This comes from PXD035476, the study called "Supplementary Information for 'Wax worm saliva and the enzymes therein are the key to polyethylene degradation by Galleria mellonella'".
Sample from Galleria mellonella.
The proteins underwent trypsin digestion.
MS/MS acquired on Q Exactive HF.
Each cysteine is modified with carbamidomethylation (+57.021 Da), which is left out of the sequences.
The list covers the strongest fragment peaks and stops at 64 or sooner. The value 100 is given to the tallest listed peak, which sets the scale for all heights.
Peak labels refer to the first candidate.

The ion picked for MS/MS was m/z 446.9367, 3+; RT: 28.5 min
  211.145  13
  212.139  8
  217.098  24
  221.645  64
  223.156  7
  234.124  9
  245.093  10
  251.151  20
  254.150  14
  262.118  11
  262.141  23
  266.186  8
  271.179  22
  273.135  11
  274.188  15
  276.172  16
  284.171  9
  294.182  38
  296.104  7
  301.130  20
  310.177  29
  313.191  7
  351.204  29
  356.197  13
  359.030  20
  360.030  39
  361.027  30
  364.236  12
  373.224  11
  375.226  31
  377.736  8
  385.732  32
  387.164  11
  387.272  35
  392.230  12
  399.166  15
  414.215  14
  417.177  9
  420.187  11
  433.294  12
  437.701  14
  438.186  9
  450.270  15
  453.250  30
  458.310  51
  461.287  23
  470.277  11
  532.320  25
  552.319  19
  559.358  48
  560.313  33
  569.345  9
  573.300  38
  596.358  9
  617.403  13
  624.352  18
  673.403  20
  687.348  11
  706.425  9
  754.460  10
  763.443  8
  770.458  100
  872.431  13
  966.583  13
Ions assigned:
ion	m/z
y2 +YK	310.177
y5 +ILH	673.403
y6 +P	770.458
y6++	385.732
y8 +PV	966.583
y9++ +P	532.320
b2 +FK	276.172
b3 +P	373.224
b4 +P	470.277
b5 +V	569.345
b3-NH3	356.197
b4-NH3	453.250
b5-NH3	552.319
internal PPV	294.182
internal ILH	364.236
internal LHY	414.215
internal PILH	461.287
internal PPVPIL	617.403
internal PILHY	624.352
Possible peptides:
1) FKPPVPILHYK | 99%
Molecular formula: C68H103N15O13
Theoretical neutral mass: 1337.7860 Da
Precursor error: +1.7 ppm
Matched intensity: 35%
Protein's organism: Galleria mellonella
Observed mass: 1337.788 Da
Residues whose order the peaks leave open: F1-K2, I7-H9, Y10-K11